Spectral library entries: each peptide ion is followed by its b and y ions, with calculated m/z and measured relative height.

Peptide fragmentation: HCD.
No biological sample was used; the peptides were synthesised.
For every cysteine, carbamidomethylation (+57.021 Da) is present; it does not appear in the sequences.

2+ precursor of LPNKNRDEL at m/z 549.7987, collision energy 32
132.102 1 y1
211.144 3 b2
325.187 1 b3
387.709 2 y6^2
419.730 3 b7^2
444.730 10 y7^2
453.282 1 b4
484.251 10 b8^2
493.257 100 y8^2
532.273 3 y4
646.315 15 y5
774.410 17 y6
838.453 1 b7
888.453 34 y7
967.496 1 b8
985.506 18 y8

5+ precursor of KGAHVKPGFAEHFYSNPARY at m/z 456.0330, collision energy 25
182.081 100 y1
186.124 4 b2
253.640 71 y4^2
311.195 2 b6^2
338.182 23 y2
409.219 38 y3
420.560 16 b12^3
469.582 24 b13^3
493.288 8 b5
506.272 71 y4
523.937 16 b14^3
552.948 18 b15^3
561.806 7 b11^2
590.962 8 b16^3
620.315 4 y5
630.336 35 b12^2
703.870 15 b13^2
785.402 3 b14^2

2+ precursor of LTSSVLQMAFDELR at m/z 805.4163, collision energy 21
175.119 7 y1
215.139 13 b2
288.203 9 y2
302.171 2 b3
389.203 5 b4
417.246 9 y3
488.271 27 b5
505.242 2 y8^2
532.273 18 y4
561.784 4 y9^2
601.356 14 b6
654.834 4 y11^2
679.341 34 y5
698.350 19 y12^2
729.414 14 b7
748.874 7 y13^2
750.378 55 y6
860.455 13 b8
881.419 60 y7
931.492 11 b9
1009.477 65 y8
1078.560 7 b10
1122.561 100 y9
1221.630 11 y10
1395.694 17 y12
1435.714 2 b13

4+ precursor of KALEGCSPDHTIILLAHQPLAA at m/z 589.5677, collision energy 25
161.092 34 y2
200.139 1 b2
371.229 2 y4
442.266 1 b4
548.248 3 b10^2
598.772 6 b11^2
619.661 2 y17^3
636.346 1 y6
655.314 10 b12^2
662.347 100 b18^3
694.698 24 b19^3
707.383 2 y7
711.856 15 b13^2
732.393 75 b20^3
756.072 35 b21^3
768.398 8 b14^2
820.468 2 y8
824.940 3 b15^2
928.988 3 y17^2
993.017 9 b18^2
1098.086 1 b20^2

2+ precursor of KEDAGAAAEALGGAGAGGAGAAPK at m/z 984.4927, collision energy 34
147.113 17 y1
244.166 100 y2
258.145 9 b2
315.203 23 y3
373.172 12 b3
386.240 7 y4
443.261 17 y5
444.209 7 b4
501.230 6 b5
514.298 7 y6
571.320 12 y7
572.267 20 b6
628.341 20 y8
635.307 5 b15^2
643.305 19 b7
699.378 9 y9
714.342 14 b8
727.847 3 b18^2
756.400 21 y10
827.437 10 y11
843.384 16 b9
884.458 15 y12
914.421 20 b10
941.480 47 y13
1027.505 17 b11
1054.564 19 y14
1084.527 5 b12
1125.601 20 y15
1141.548 5 b13
1212.585 9 b14
1254.644 16 y16
1325.681 18 y17
1340.644 5 b16
1396.718 13 y18
1467.755 5 y19
1524.776 4 y20
1595.814 4 y21
1724.820 9 b22

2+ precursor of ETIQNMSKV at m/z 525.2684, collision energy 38
118.086 17 y1
231.098 48 b2
246.181 100 y2
333.213 89 y3
344.182 1 b3
464.254 46 y4
472.240 3 b4
578.297 71 y5
706.355 48 y6
717.324 8 b6
819.439 25 y7
920.487 5 y8

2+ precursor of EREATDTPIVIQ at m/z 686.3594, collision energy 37
147.076 19 y1
260.160 8 y2
286.151 3 b2
402.180 16 b7^2
450.707 22 b8^2
486.231 3 b4
507.249 4 b9^2
556.783 2 b10^2
587.278 4 b5
702.305 56 b6
803.353 80 b7
900.406 2 b8
1013.490 100 b9
1112.558 59 b10
1225.642 2 b11

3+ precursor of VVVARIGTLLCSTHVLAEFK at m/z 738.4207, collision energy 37
147.113 100 y1
199.144 50 b2
294.181 78 y2
494.261 18 y4
607.345 36 y5
706.413 23 y6
754.424 52 b14^2
796.504 32 b8
803.958 16 b15^2
843.472 23 y7
860.501 14 b16^2
909.588 42 b9
1008.059 18 y18^2
1022.672 32 b10
1031.552 14 y9
1191.583 13 y10
1370.782 21 b13

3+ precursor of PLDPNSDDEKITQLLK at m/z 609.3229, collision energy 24
147.113 9 y1
187.144 1 y3^2
211.144 27 b2
260.197 4 y2
326.171 41 b3
358.239 1 y6^2
373.281 2 y3
422.287 4 y7^2
486.808 20 y8^2
501.340 1 y4
537.267 1 b5
544.322 6 y9^2
601.835 1 y10^2
602.387 9 y5
612.791 3 b11^2
624.299 1 b6
645.351 2 y11^2
702.372 4 y12^2
715.471 10 y6
727.344 3 b13^2
739.326 4 b7
750.899 97 y13^2
783.886 6 b14^2
808.412 100 y14^2
840.428 2 b15^2
843.566 3 y7
854.353 11 b8
864.954 28 y15^2
972.609 1 y8
983.395 4 b9
1087.636 1 y9
1111.490 1 b10
1202.663 1 y10
1224.574 1 b11
1289.695 1 y11